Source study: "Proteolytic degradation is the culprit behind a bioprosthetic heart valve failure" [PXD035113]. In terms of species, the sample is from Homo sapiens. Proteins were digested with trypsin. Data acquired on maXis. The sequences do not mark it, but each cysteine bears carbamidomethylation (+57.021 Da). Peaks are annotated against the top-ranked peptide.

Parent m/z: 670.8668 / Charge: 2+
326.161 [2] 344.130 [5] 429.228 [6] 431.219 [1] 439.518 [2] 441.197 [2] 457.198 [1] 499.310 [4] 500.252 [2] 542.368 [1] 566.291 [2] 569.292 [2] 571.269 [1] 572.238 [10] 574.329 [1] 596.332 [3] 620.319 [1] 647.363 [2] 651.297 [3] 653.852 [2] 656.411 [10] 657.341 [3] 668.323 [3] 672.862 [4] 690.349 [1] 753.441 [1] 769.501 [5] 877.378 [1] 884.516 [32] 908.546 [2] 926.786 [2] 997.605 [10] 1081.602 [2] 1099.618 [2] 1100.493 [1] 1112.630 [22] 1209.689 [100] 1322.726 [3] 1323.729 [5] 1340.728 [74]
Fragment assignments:
| m/z | ion |
|---|---|
| 542.368 | y5 |
| 656.411 | y6 |
| 769.501 | y7 |
| 884.516 | y8 |
| 997.605 | y9 |
| 499.310 | y9++ |
| 1112.630 | y10 |
| 1209.689 | y11 |
| 344.130 | b3 |
| 572.238 | b5 |
| 596.332 | y11-H2O++ |
| 1340.728 | precursor |
| 441.197 | int(PDID) |
| 668.323 | int(PDIDLN) |
Best hit: MPDIDLNLKGPK
Confidence: 0.50
Close rivals: MPDLDLNLKGPK, probability 0.50
These differ only by I and L, which have the same mass.